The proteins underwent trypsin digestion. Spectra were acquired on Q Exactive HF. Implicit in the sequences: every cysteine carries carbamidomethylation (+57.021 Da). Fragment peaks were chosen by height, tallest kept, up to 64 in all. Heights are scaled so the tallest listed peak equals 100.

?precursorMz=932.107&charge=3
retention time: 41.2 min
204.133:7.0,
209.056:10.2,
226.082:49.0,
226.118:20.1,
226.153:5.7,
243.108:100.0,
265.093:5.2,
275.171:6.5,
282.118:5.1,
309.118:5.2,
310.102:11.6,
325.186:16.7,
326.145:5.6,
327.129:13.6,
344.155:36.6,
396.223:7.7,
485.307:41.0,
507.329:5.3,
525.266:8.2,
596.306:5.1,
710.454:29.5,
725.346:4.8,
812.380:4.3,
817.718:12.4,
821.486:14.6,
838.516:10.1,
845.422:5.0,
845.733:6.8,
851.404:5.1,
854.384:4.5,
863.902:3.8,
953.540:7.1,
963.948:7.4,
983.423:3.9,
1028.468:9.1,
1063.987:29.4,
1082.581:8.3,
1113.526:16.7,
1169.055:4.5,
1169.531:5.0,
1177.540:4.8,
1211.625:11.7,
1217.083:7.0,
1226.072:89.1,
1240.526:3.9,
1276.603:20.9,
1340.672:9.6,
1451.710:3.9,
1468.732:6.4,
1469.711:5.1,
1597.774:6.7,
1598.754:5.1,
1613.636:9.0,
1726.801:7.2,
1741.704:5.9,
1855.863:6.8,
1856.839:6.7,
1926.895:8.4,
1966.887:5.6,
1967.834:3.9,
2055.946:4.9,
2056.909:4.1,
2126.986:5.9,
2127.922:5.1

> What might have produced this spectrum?
NQTPQVAEAEEEQEEEDQPKPLAGK
Estimated confidence: very strong
Alternatives: none

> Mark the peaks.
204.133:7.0 y2,
209.056:10.2 none,
226.082:49.0 b2-17,
226.118:20.1 internal-PQ,
226.153:5.7 internal-PK,
243.108:100.0 b2,
265.093:5.2 none,
275.171:6.5 y3,
282.118:5.1 none,
309.118:5.2 none,
310.102:11.6 none,
325.186:16.7 internal-PQV,
326.145:5.6 b3-18,
327.129:13.6 b3-17,
344.155:36.6 b3,
396.223:7.7 internal-PQVA,
485.307:41.0 y5,
507.329:5.3 internal-PKPLA,
525.266:8.2 internal-PQVAE,
596.306:5.1 internal-PQVAEA,
710.454:29.5 y7,
725.346:4.8 none,
812.380:4.3 none,
817.718:12.4 y22^3+,
821.486:14.6 y8-17,
838.516:10.1 y8,
845.422:5.0 none,
845.733:6.8 none,
851.404:5.1 b8-17,
854.384:4.5 none,
863.902:3.8 y15^2+,
953.540:7.1 y9,
963.948:7.4 y17^2+,
983.423:3.9 none,
1028.468:9.1 y18^2+,
1063.987:29.4 y19^2+,
1082.581:8.3 y10,
1113.526:16.7 y20^2+,
1169.055:4.5 y21-17^2+,
1169.531:5.0 none,
1177.540:4.8 y21^2+,
1211.625:11.7 y11,
1217.083:7.0 y22-18^2+,
1226.072:89.1 y22^2+,
1240.526:3.9 none,
1276.603:20.9 y23^2+,
1340.672:9.6 y12,
1451.710:3.9 y13-17,
1468.732:6.4 y13,
1469.711:5.1 none,
1597.774:6.7 y14,
1598.754:5.1 none,
1613.636:9.0 none,
1726.801:7.2 y15,
1741.704:5.9 none,
1855.863:6.8 y16,
1856.839:6.7 none,
1926.895:8.4 y17,
1966.887:5.6 none,
1967.834:3.9 none,
2055.946:4.9 y18,
2056.909:4.1 none,
2126.986:5.9 y19,
2127.922:5.1 none